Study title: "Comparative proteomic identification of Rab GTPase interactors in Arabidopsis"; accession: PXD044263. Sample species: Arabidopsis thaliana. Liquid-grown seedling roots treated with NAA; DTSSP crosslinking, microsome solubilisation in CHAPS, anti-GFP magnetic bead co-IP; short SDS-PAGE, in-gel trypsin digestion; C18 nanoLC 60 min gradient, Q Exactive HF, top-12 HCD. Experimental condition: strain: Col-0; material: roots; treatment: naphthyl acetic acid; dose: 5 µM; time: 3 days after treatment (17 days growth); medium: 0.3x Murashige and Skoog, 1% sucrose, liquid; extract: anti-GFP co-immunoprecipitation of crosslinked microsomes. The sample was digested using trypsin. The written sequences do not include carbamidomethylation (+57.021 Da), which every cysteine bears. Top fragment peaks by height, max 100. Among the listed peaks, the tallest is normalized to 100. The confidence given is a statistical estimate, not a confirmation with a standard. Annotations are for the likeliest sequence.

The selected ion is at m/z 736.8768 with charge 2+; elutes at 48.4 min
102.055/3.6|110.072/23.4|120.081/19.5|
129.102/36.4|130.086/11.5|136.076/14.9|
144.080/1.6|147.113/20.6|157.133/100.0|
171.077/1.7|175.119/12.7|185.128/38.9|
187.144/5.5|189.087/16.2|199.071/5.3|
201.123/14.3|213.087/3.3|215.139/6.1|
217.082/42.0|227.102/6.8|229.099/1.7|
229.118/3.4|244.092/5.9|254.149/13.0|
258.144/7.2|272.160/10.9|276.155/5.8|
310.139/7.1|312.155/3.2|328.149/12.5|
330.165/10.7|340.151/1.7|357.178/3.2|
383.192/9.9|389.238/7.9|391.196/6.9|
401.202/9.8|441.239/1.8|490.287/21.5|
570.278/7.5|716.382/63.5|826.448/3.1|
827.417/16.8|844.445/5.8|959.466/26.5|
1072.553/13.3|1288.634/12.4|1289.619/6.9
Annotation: immonium E (102.06), y1-H2O (129.10), y1-NH3 (130.09), y1 (147.11), a2 (157.13), b2 (185.13), int TL-CO (187.14), int SE-CO (189.09), int SE-H2O (199.07), int IS (201.12), int TL (215.14), int SE (217.08), int PE (227.10), int ID (229.12), int DQ (244.09), b3-H2O (254.15), y2-H2O (258.14), b3 (272.16), y2 (276.16), int PET-H2O (310.14), int ISE-H2O (312.16), int PET (328.15), int ISE (330.17), int IDQ (357.18), b4-H2O (383.19), y3 (389.24), b4 (401.20), y4 (490.29), int PETLE (570.28), y6 (716.38), y7-NH3 (827.42), y7 (844.45), y8 (959.47), y9 (1072.55), y11 (1288.63)
Plausible peptides:
1. AISEIDQPETLEK (0.99)
PTMs: none
Calculated mass: 1471.7406 Da
Precursor error: -1.1 ppm
Share of listed intensity explained: 86%
From protein: Fatty alcohol:caffeoyl-CoA acyltransferase (FACT, Q9FFQ7)
Position in protein: 113-125
Species: Arabidopsis thaliana
Precursor neutral mass: 1471.739 Da
Order taken from the database: A1-I2, P8-E9